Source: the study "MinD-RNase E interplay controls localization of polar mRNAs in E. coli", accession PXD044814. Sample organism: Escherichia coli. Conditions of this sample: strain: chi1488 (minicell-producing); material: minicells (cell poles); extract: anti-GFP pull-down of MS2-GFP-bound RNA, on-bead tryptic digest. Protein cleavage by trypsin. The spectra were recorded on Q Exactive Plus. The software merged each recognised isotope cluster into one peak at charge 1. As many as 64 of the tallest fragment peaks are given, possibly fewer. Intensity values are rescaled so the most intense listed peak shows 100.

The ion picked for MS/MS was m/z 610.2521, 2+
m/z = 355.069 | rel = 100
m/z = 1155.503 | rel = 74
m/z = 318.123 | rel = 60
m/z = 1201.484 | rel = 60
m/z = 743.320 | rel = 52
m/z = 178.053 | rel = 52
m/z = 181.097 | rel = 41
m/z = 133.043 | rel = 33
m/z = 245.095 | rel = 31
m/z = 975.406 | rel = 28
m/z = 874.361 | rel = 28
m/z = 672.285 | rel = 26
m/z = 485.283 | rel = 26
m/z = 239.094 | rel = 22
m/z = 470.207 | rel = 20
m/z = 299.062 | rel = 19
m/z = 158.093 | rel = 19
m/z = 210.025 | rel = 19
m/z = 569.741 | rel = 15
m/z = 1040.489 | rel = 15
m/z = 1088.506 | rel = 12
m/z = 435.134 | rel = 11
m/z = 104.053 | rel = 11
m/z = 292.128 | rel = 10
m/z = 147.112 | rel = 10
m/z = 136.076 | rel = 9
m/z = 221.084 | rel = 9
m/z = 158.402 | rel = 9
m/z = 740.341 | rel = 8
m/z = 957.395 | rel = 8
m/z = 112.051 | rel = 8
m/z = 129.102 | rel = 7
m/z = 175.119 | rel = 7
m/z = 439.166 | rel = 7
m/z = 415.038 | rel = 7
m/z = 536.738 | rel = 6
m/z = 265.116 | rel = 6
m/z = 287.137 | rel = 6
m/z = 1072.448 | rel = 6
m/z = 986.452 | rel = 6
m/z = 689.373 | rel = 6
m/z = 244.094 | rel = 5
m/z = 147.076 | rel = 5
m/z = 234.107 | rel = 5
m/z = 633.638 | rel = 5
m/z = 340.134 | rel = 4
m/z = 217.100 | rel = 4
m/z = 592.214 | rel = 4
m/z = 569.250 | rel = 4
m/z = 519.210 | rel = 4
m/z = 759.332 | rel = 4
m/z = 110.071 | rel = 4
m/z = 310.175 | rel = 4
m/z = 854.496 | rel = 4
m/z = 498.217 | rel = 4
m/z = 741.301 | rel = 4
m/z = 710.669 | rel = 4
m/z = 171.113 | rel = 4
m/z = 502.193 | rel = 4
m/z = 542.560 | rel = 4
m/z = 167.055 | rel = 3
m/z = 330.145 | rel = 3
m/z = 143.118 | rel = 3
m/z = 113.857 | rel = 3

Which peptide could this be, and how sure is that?
M[Oxidation]PTMAAMC[Carbamidomethyl]YK
Estimated confidence: secure

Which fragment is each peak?
| m/z | ion |
|---|---|
| 104.053 | imm M |
| 129.102 | y1-H2O |
| 133.043 | imm C(cam) |
| 136.076 | imm Y |
| 147.112 | y1 |
| 181.097 | b2-CH4SO |
| 217.100 | a2 |
| 245.095 | b2 |
| 310.175 | y2 |
| 330.145 | internal PTM |
| 470.207 | y3 |
| 536.738 | y9^2+ |
| 672.285 | y5 |
| 743.320 | y6 |
| 874.361 | y7 |
| 957.395 | y8-H2O |
| 975.406 | y8 |
| 1072.448 | y9 |

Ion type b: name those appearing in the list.
b2.

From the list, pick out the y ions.
y1, y2, y3, y5, y6, y7, y8 and y9.